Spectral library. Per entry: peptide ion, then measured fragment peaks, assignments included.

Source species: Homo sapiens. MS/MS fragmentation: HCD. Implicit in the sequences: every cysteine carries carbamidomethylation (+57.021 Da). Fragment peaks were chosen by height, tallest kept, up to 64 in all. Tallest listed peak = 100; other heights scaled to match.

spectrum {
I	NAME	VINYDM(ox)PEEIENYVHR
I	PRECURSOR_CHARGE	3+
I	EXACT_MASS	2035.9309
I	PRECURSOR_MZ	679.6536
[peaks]
110.072	6 <immonium H>
120.081	6
129.103	14
130.066	3
130.087	6
136.076	19 <immonium Y>
147.113	4
159.092	10
175.120	30 <y1>
182.045	6
183.114	3
183.150	3
185.166	100 <a2>
187.087	4
199.108	8 <PE-CO internal>
200.143	8
201.124	7
213.161	22 <b2>
227.102	12 <PE internal>
228.135	10 <IN internal>
229.119	4
233.095	5
250.120	22 <NY-CO internal>
255.150	20
261.088	11
263.071	7 <DM(ox) internal>
272.176	42
278.115	18 <NY internal>
300.171	7
312.179	26 <y2>
327.204	9 <b3>
356.147	14 <PEE internal>
357.192	3
375.131	8
391.199	3 <INY internal>
393.142	14 <NYD internal>
411.249	17 <y3>
426.134	9 <YDM(ox) internal>
476.248	7
487.264	6
506.128	3
540.174	11
574.312	14 <y4>
615.284	3
643.307	11 <y10²⁺>
643.820	14
658.371	8
659.374	10
688.357	25 <y5>
702.396	3
771.448	8
772.450	14
773.437	8
817.400	29 <y6>
880.896	6
886.480	10
887.481	12
930.488	22 <y7>
1000.553	3
1056.574	14
1057.587	41
1059.535	22 <y8>
1188.584	3 <y9>
1285.622	53 <y10>
}
Confidence in the match: firm

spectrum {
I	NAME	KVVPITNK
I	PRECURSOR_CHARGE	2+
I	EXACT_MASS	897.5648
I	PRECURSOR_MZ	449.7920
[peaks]
116.984	3
129.103	90 <y1-H2O>
130.087	7 <y1-NH3>
145.033	2
147.114	11 <y1>
167.057	2
169.054	4
173.093	2
175.121	3
183.150	40
197.130	2 <VP internal>
210.162	4 <b2-H2O>
211.146	21 <b2-NH3>
226.121	3
228.173	8 <b2>
246.184	2
261.158	12 <y2>
286.674	2 <y5²⁺>
292.206	2
299.247	10 <a3>
309.230	12 <b3-H2O>
310.215	10 <b3-NH3>
312.195	8 <PIT internal>
312.946	2
322.183	2
327.241	22 <b3>
330.954	40
330.991	3
332.971	9
340.951	4
344.021	2
345.013	2
345.180	3 <y3-NH3>
346.931	12
360.033	2
361.028	25
362.206	27 <y3>
363.027	49
364.943	2
365.109	3
376.889	3
399.669	2
408.227	2
426.238	4 <PITN internal>
427.230	3
431.094	2
433.087	4
441.281	18 <prec-NH3²⁺>
475.292	3 <y4>
525.311	2
537.311	2
543.311	2
554.334	7 <y5-H2O>
555.321	9 <y5-NH3>
572.345	100 <y5>
572.797	3
638.429	2 <b6>
653.405	3 <y6-H2O>
654.384	2 <y6-NH3>
671.413	71 <y6>
704.433	2
735.447	2 <b7-NH3>
770.481	30 <y7>
930.594	2
}
Confidence in the match: firm

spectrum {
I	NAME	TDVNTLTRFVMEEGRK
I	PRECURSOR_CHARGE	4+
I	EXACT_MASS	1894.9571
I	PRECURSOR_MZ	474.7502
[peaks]
101.072	6
102.056	20 <immonium E>
104.053	25 <immonium M>
120.081	52 <immonium F>
127.088	10
129.066	50
129.103	34 <y1-H2O>
130.087	16 <y1-NH3>
136.076	32
142.087	6
145.098	17
147.113	28 <y1>
153.066	12
169.097	15
171.077	77
173.056	12
187.108	100
187.144	14
189.088	59 <a2>
197.093	13
199.072	11 <b2-H2O>
214.118	22
215.103	10
216.100	17
217.082	77 <b2>
232.141	18
236.137	22 <y4-H2O²⁺>
294.183	6
300.659	7 <y5-H2O²⁺>
360.237	34 <y3>
361.183	14
429.208	11
431.714	17
443.223	17
489.280	36 <y4>
521.938	13
522.276	21
562.780	17
607.308	10
607.819	14
618.318	46 <y5>
619.327	58
619.820	27
626.831	44 <y10²⁺>
627.330	66 <y10²⁺ iso1>
669.845	22
670.348	23
683.372	42 <y11²⁺>
683.873	55 <y11²⁺ iso1>
717.864	11
725.385	10 <y12-NH3²⁺>
725.885	17 <y12-NH3²⁺ iso1>
726.872	34
727.370	38 <b7-H2O>
733.897	60 <y12²⁺>
734.396	82 <y12²⁺ iso1>
739.383	11
749.356	32 <y6>
751.351	10
781.906	18 <y13-H2O²⁺>
782.404	29 <y13-NH3²⁺>
782.909	52 <y13-NH3²⁺ iso1>
790.919	69 <y13²⁺>
791.417	80 <y13²⁺ iso1>
}
Confidence in the match: firm